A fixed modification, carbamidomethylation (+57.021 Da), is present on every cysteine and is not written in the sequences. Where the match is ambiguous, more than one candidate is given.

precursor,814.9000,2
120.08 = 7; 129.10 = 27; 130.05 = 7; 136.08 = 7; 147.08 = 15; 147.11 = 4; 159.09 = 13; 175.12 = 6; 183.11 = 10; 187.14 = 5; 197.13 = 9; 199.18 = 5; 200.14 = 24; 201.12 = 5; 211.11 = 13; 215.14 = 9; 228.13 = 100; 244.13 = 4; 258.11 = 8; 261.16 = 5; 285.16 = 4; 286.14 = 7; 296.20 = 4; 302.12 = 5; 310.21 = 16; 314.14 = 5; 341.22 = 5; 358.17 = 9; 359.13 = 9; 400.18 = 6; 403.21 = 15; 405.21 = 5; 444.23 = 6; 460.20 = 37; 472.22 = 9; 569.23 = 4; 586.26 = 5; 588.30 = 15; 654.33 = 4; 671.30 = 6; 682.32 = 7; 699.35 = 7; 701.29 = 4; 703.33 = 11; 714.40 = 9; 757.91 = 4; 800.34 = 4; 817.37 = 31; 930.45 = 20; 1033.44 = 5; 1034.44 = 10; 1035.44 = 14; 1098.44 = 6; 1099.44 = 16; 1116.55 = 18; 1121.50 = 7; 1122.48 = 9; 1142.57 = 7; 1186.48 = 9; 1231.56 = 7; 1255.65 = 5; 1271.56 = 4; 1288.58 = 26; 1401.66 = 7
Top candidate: INIGDWINDKPSEQ
ID confidence: confident
Molecular formula: C71H109N19O25 | Calculated mass: 1627.7842 Da | Precursor mass error: +0.8 ppm | Explained intensity: 59% | Cleavages seen: 9 of 13 | Organism: Fervidobacterium pennivorans | Order not shown by the fragments: I1-N2, D5-W6, P11-E13
Explained peaks: 147.08 is y1, 460.20 is y4, 588.30 is y5, 703.33 is y6, 817.37 is y7, 930.45 is y8, 1231.56 is y10, 1288.58 is y11, 1401.66 is y12, 228.13 is b2, 341.22 is b3, 699.35 is b6, 130.05 is y1-NH3, 258.11 is y2-H2O, 800.34 is y7-NH3, 400.18 is y7-H2O++, 1271.56 is y11-NH3, 211.11 is b2-NH3, 682.32 is b6-NH3, 200.14 is a2, 244.13 is int. DK, 285.16 is int. NIG, 286.14 is int. IGD, 302.12 is int. DW, 314.14 is int. PSE, 358.17 is int. NDK, 359.13 is int. GDW, 472.22 is int. IGDW, 159.09 is imm. W

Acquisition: Organism: Fervidobacterium pennivorans DSM 9078. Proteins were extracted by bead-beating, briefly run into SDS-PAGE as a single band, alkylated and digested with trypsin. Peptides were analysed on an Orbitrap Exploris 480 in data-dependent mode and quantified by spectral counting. The sample: strain: DSM 9078; genome: CP003260. The proteins underwent trypsin digestion. The experiment used Orbitrap Exploris 480 as its mass spectrometer.